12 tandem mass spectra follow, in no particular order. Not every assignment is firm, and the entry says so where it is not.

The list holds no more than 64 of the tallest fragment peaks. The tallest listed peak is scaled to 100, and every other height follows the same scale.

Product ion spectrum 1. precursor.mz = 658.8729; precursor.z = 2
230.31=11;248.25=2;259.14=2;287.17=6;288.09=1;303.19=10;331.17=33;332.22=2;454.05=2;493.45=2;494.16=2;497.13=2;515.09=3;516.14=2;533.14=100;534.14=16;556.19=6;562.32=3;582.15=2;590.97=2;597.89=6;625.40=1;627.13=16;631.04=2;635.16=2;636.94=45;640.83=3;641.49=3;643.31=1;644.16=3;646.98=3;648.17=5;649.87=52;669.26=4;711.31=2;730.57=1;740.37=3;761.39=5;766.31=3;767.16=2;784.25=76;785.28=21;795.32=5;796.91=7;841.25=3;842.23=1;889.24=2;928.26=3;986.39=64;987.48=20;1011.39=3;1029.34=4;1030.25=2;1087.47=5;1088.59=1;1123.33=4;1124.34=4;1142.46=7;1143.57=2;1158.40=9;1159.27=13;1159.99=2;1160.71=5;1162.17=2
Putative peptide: [+229.1629]-TPQIDGSTLR [99%]
Interpreted peaks: 533.14 is y5; 784.25 is b5; 986.39 is y9; 649.87 is precursor-H2O^2; 331.17 is b1; 785.28 is b5+i; 987.48 is y9+i; 534.14 is y5+i; 303.19 is a1; 1142.46 is b9; 556.19 is b3; 648.17 is y6; 761.39 is y7; 669.26 is b4; 1029.34 is b8; 841.25 is b6; 766.31 is b5-H2O; 928.26 is b7; 1011.39 is b8-H2O; 515.09 is y5-H2O; 889.24 is y8; 767.16 is b5-H2O+i; 1143.57 is b9+i; 1030.25 is b8+i; 842.23 is b6+i

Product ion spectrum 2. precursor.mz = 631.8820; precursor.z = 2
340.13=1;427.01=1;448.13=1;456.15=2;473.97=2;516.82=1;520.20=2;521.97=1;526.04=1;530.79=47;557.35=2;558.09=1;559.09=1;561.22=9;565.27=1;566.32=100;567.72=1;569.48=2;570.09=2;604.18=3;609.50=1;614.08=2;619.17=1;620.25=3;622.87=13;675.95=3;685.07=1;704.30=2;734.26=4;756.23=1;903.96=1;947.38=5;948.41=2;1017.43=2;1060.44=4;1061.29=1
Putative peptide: [+229.1629]-ILTFDQLAL [85%]
Interpreted peaks: 622.87 is precursor-H2O^2; 947.38 is b6; 1060.44 is b7; 557.35 is b3; 456.15 is b2; 948.41 is b6+i; 1061.29 is b7+i

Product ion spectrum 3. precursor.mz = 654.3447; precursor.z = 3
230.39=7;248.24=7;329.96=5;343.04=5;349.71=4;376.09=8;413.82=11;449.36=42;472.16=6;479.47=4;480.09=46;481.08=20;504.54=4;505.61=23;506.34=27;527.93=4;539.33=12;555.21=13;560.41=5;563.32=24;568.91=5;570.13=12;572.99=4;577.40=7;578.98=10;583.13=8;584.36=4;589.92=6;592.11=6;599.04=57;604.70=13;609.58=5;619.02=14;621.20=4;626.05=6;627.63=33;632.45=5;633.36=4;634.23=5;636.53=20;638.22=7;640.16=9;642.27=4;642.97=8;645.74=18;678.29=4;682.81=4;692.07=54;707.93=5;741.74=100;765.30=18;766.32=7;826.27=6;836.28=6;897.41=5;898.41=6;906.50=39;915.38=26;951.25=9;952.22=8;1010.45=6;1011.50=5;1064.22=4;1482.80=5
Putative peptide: [+229.1629]-NIIQQAIDAGEVPSYN [90%]
Interpreted peaks: 741.74 is b12^2; 599.04 is b9^2; 692.07 is b11^2; 480.09 is y4; 449.36 is b6^2; 627.63 is b10^2; 915.38 is b15^2; 563.32 is b8^2; 505.61 is b7^2; 481.08 is y4+i; 765.30 is y7; 570.13 is b3; 413.82 is b5^2; 578.98 is y5; 951.25 is y9; 766.32 is y7+i; 836.28 is y8; 589.92 is b9-H2O^2; 1010.45 is b7; 826.27 is b5; 897.41 is b6; 682.81 is b11-H2O^2; 1064.22 is y10

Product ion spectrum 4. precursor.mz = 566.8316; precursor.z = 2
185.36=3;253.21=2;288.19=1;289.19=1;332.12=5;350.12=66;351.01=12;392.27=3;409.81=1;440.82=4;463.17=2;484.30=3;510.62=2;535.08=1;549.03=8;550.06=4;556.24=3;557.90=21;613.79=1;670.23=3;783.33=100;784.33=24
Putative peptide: [+229.1629]-QVVNIPSF [99%]
Interpreted peaks: 783.33 is b5; 350.12 is y3; 784.33 is b5+i; 557.90 is precursor-H2O^2; 351.01 is y3+i; 332.12 is y3-H2O; 670.23 is b4; 556.24 is b3; 463.17 is y4; 253.21 is y2

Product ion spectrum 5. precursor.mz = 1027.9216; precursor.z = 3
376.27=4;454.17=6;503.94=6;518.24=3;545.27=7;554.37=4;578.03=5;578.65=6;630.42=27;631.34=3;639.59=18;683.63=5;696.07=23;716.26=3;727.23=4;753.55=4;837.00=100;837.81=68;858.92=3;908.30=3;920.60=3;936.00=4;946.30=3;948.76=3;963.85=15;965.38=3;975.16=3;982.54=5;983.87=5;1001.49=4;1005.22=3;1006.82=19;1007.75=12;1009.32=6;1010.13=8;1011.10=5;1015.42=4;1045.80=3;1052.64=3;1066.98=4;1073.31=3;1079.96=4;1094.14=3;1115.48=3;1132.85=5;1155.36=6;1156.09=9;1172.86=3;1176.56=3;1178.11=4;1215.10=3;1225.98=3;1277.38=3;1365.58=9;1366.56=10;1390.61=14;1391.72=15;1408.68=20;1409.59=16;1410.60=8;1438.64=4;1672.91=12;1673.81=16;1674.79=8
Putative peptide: [+229.1629]-EQHVALVTSTLPPLPLPPMLPEDK[+229.1629] selected as M+1 [85%]
Interpreted peaks: 837.00 is y13^2; 696.07 is b11-H2O^2; 1408.68 is b11; 1409.59 is b11+i; 963.85 is b16^2; 1391.72 is b11-NH3; 1390.61 is b11-H2O; 1672.91 is y13; 1366.56 is y10+i; 1365.58 is y10; 503.94 is b7^2; 454.17 is b6^2; 1155.36 is y8; 554.37 is b8^2; 753.55 is b12^2; 376.27 is y1; 1176.56 is b9-H2O

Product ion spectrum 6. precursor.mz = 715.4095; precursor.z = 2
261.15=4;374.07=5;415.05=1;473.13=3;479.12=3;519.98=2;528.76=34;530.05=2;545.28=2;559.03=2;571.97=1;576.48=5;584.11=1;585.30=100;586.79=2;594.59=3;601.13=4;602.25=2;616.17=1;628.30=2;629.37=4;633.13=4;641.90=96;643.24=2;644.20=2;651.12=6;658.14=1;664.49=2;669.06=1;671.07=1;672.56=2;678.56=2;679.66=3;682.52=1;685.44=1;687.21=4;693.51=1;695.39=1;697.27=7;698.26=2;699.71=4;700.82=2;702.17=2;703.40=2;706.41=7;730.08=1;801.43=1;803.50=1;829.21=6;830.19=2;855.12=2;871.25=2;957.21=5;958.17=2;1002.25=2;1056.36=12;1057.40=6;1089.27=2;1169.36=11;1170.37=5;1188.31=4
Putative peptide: [+229.1629]-ESIGNVQVLLE [90%]
Interpreted peaks: 1056.36 is b8; 1169.36 is b9; 1057.40 is b8+i; 829.21 is b6; 957.21 is b7; 1170.37 is b9+i; 374.07 is y3; 601.13 is y5; 473.13 is y4; 830.19 is b6+i; 958.17 is b7+i

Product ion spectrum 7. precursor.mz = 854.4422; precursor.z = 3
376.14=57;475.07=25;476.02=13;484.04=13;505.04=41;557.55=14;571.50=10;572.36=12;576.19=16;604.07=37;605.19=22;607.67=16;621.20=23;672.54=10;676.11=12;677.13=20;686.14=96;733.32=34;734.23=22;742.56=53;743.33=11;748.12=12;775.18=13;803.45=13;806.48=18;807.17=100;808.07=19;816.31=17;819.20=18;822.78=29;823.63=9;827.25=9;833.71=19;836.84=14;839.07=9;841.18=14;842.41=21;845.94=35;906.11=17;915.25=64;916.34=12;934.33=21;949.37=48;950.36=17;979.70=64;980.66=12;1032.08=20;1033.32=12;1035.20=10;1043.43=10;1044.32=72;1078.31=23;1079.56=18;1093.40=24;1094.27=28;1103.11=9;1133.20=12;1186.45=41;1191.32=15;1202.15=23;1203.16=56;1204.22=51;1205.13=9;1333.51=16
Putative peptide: [+229.1629]-EGRPSGE[-18.0106]AFVELESEEEVK[+229.1629] [45%]; or [+229.1629]-EGRPS[-18.0106]GEAFVELESEEEVK[+229.1629] [20%]; or [+229.1629]-E[-18.0106]GRPSGEAFVELESEEEVK[+229.1629] [15%]
Interpreted peaks (best match): 807.17 is b13^2; 686.14 is b11^2; 1044.32 is b17^2; 915.25 is b15^2; 979.70 is b16^2; 376.14 is y1; 742.56 is b12^2; 949.37 is y6; 604.07 is y3; 733.32 is y4; 475.07 is y2 or y6^2; 621.20 is b10^2; 1078.31 is y7; 819.20 is y12^2; 950.36 is y6+i; 1191.32 is y8; 571.50 is b9^2

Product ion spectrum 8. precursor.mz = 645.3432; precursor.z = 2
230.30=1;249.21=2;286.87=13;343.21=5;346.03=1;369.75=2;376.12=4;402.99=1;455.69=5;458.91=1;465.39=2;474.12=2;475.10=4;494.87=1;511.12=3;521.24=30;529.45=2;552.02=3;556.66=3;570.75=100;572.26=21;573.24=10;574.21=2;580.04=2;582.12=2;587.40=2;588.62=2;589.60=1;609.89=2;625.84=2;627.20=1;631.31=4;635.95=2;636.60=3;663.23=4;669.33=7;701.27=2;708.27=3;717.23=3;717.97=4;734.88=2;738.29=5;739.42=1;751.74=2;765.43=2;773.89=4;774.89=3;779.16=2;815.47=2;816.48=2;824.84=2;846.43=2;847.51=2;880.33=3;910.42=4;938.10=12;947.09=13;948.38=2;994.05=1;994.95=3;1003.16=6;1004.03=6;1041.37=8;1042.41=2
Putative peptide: [+229.1629]-LPAAGVGDMVM [90%]
Interpreted peaks: 947.09 is y10; 1041.37 is b9; 738.29 is b6; 343.21 is b1; 910.42 is b8; 552.02 is y5; 708.27 is y7; 511.12 is b3; 779.16 is y8; 582.12 is b4; 1042.41 is b9+i; 739.42 is b6+i

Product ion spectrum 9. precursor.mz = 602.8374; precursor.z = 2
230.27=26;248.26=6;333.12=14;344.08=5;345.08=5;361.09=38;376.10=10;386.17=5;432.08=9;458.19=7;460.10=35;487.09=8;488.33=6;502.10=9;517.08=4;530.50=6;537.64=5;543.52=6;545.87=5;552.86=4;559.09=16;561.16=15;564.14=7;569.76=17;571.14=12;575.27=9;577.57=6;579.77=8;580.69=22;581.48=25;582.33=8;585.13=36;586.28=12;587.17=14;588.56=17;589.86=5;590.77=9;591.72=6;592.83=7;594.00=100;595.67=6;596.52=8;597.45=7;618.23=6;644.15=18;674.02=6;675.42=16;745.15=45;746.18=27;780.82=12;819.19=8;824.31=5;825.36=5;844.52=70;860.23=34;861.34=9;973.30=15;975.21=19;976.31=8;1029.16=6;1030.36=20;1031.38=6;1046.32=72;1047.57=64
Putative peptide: [+229.1629]-MVTGGANLGR [99%]
Interpreted peaks: 594.00 is precursor-H2O^2; 844.52 is y9; 745.15 is y8; 361.09 is b1; 460.10 is b2; 860.23 is b7; 1030.36 is b9; 644.15 is y7; 561.16 is b3; 973.30 is b8; 587.17 is y6; 333.12 is a1; 861.34 is b7+i; 432.08 is a2; 1031.38 is b9+i; 618.23 is b4; 345.08 is y3

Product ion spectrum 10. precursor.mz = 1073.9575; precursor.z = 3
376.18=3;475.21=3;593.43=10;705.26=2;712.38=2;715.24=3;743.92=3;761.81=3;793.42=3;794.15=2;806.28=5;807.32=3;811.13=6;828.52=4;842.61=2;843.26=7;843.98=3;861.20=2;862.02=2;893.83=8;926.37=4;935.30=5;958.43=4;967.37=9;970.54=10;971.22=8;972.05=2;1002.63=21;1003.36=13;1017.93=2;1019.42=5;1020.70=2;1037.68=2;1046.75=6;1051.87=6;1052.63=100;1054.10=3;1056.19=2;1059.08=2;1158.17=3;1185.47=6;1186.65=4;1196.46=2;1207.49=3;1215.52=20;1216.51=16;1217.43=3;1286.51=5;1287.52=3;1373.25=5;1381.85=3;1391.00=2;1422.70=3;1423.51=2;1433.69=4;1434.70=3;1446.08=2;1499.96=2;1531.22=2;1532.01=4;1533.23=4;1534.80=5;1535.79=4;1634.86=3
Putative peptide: [+229.1629]-VETGVLK[+229.1629]PGM[+15.9949]VVTFAPVN[+0.9840]VTTEVK[+229.1629] [70%]
Interpreted peaks: 1002.63 is b15^2; 1003.36 is y7-NH3; 593.43 is b7^2; 967.37 is b14^2; 1185.47 is b7; 806.28 is y5; 1186.65 is b7+i; 828.52 is b6; 1207.49 is b19^2; 1422.70 is b23^2; 1158.17 is b18^2; 475.21 is y2; 793.42 is b11^2; 1381.85 is y22^2; 376.18 is y1; 807.32 is y5+i; 1634.86 is y13; 715.24 is b5; 743.92 is b10^2; 1446.08 is y23^2; 705.26 is y4; 1196.46 is y18^2; 1017.93 is y17^2

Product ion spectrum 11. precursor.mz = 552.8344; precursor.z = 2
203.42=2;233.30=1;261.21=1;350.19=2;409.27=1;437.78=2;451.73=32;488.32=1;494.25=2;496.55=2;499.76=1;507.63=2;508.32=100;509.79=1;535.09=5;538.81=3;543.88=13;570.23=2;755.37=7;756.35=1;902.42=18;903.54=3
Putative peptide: [+229.1629]-LGGIGQFLA [80%]
Interpreted peaks: 902.42 is b7; 543.88 is precursor-H2O^2; 755.37 is b6; 535.09 is y5; 903.54 is b7+i; 570.23 is b4; 350.19 is y3; 756.35 is b6+i

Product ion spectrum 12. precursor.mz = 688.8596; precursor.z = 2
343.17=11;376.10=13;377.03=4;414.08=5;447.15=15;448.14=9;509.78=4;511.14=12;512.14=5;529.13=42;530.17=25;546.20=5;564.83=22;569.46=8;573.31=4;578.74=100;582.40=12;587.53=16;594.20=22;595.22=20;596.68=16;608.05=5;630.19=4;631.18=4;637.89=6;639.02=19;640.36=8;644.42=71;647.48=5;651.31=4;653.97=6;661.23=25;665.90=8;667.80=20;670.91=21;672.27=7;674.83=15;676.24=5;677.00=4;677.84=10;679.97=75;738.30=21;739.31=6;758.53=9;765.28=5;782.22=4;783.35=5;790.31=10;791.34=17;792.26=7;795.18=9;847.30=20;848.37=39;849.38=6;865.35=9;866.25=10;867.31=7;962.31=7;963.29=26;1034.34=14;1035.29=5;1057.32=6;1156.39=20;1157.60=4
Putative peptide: [+229.1629]-LPAAGVGDM[+15.9949]VMA [99%]
Interpreted peaks: 679.97 is precursor-H2O^2; 738.30 is b6 or y7; 1156.39 is b10; 639.02 is y6; 1034.34 is y11; 582.40 is b4; 511.14 is b3; 343.17 is b1; 866.25 is y9; 795.18 is y8; 867.31 is y9+i; 1057.32 is b9; 512.14 is b3+i; 1035.29 is y11+i

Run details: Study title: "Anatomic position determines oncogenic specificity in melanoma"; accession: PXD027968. The sample analysed here came from Homo sapiens. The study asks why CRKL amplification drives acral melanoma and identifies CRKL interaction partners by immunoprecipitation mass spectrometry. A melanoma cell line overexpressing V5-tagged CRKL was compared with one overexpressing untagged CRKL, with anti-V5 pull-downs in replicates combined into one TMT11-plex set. The sample: strain: WM3918; material: melanoma cells; genotype: CRKL overexpression; extract: anti-V5 immunoprecipitation; multiplexed groups: V5-tagged CRKL bait (6 replicates) and untagged CRKL control (5 replicates). The proteins underwent trypsin digestion. Acquisition: CID on Orbitrap Fusion Lumos. MS2 resolution: low (0.5 m/z tolerance).